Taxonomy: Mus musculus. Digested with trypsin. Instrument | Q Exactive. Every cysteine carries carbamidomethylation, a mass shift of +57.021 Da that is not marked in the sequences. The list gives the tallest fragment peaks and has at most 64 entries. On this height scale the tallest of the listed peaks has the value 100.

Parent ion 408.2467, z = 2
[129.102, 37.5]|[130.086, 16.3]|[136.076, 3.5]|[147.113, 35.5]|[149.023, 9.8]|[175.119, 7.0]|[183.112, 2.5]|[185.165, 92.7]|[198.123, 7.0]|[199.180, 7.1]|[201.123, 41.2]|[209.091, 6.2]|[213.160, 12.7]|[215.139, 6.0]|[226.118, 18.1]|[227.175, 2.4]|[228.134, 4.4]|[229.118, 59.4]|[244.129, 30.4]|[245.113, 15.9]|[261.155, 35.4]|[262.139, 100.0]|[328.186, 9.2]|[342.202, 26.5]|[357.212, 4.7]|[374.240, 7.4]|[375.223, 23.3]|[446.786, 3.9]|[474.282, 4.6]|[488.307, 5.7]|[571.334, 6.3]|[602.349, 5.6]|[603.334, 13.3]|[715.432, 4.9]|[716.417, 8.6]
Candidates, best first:
1. VLDLIN(+0.98)K, 98%
Calculated monoisotopic mass: 814.4800 Da
Precursor error: -1.4 ppm
Order not fixed by the main ion series: none
Peak annotations: 147.113: y1, 262.139: y2, 375.223: y3, 488.307: y4, 603.334: y5, 716.417: y6, 213.160: b2, 328.186: b3, 129.102: y1-H2O, 130.086: y1-NH3, 244.129: y2-H2O, 245.113: y2-NH3, 357.212: y3-H2O, 185.165: a2, 199.180: int(LI-CO), 201.123: int(LD-CO), 227.175: int(LI), 229.118: int(LD), 342.202: int(LDL)